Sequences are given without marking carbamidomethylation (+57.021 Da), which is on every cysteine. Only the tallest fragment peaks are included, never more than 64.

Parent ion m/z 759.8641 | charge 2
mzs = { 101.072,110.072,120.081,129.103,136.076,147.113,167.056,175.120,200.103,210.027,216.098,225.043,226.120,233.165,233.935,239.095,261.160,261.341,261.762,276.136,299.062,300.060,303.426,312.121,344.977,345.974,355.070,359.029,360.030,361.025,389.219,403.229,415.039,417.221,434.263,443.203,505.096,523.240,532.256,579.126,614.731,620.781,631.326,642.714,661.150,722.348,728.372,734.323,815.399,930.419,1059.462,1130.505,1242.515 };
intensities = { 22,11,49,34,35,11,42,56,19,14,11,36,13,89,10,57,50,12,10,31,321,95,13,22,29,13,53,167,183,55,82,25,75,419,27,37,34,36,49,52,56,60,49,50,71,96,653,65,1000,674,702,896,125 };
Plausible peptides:
  LFQAEDSPVDGQGR - 99%
Mods: none
Calculated monoisotopic mass: 1517.7110 Da
Precursor mass error: +1.7 ppm
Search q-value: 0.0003
Observed mass: 1517.714 Da
Residues the ladder does not order: L1-F2, G11-G13
Interpreted peaks: y8 (815.399) | y11 (1130.505) | y10 (1059.462) | y9 (930.419) | y7 (728.372) | y4 (417.221) | a2 (233.165) | b3 (389.219) | y12-H2O(2+) (620.781) | y1 (175.120) | b2 (261.160) | imm(F) (120.081) | y5 (532.256) | y6 (631.326) | FQ internal (276.136) | imm(Q) (101.072) | QA internal (200.103)

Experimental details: Enzyme used for proteolysis: trypsin.